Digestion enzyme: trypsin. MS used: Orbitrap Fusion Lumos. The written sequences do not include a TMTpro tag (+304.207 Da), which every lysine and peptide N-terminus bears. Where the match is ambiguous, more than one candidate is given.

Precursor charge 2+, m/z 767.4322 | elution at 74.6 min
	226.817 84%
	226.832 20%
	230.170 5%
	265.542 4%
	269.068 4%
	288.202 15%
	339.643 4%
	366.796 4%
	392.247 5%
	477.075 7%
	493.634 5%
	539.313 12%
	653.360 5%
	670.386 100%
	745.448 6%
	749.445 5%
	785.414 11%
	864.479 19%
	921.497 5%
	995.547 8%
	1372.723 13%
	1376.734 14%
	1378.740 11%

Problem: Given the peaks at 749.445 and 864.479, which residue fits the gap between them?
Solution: The match is asparagine (N) with deamidation: gap 115.034, residue mass 115.027.

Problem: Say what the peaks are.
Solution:
* 288.202 = y2
* 670.386 = y6
* 785.414 = y7
* 995.547 = y9
* 392.247 = b1
* 539.313 = b2
* 749.445 = b4
* 864.479 = b5
* 921.497 = b6
* 653.360 = y6-NH3

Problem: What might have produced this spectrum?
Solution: SFPLN[Deamidated]GPVEIR
Match confidence: 0.99
Close rivals: none in contention

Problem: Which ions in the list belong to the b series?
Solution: b1, b2, b4, b5 and b6.

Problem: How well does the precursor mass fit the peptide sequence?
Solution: Theoretical m/z = 767.4334, thus error = -1.6 ppm.